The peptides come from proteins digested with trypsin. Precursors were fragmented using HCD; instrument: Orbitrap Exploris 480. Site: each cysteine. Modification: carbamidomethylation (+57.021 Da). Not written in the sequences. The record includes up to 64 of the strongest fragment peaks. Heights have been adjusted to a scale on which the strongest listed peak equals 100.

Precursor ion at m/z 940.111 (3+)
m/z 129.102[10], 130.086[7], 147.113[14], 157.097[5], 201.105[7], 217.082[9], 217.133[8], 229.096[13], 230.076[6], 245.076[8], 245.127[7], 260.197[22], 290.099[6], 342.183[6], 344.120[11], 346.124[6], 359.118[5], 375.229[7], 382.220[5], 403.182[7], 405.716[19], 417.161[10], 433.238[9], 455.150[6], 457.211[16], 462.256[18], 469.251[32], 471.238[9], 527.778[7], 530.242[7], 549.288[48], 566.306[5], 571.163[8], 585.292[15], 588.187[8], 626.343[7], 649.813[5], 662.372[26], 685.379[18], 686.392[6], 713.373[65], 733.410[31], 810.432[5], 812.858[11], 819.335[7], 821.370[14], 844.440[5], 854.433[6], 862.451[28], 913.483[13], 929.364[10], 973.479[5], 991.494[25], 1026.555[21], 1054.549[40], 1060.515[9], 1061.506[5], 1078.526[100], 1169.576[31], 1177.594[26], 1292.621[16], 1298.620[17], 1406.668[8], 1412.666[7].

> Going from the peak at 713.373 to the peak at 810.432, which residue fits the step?
Here the gap is 97.059, a match for proline (P) with its residue mass of 97.053.

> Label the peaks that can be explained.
{"y1 +K": 147.113, "y2 +I": 260.197, "y4 +SD": 462.256, "y5 +S": 549.288, "y6 +L": 662.372, "y7 +A": 733.410, "y8 +E": 862.451, "y9 +E": 991.494, "y10 +S": 1078.526, "y11 +V": 1177.594, "y12 +D": 1292.621, "y13 +N": 1406.668, "b4": 469.251, "b5 +P": 566.306, "b6 +F": 713.373, "b7 +P": 810.432, "b7^2": 405.716, "b8^2 +M": 471.238, "b9 +I": 1054.549, "b9^2": 527.778, "b10 +D": 1169.576, "b10^2": 585.292, "b11 +E": 1298.620, "b11^2": 649.813, "b12 +N": 1412.666, "b14^2 +ND": 821.370, "y1-18": 129.102, "y1-17": 130.086, "y8-18": 844.440, "y9-18": 973.479, "y10-18": 1060.515, "y10-17": 1061.506, "b14-17^2": 812.858, "a2": 157.097, "a6": 685.379, "a9": 1026.555, "int. SE": 217.082, "int. PF-28": 217.133, "int. ND": 230.076, "int. DE": 245.076, "int. PF": 245.127, "int. SSD": 290.099, "int. PFP": 342.183, "int. NND": 344.120, "int. SEE": 346.124, "int. DEN": 359.118, "int. PQR": 382.220, "int. LSSD": 403.182, "int. SEEA": 417.161, "int. PMID": 457.211, "int. PQRPF": 626.343}

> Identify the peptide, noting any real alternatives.
SPQRPFPMIDENNDVSEEALSSDIK
Confidence: almost certain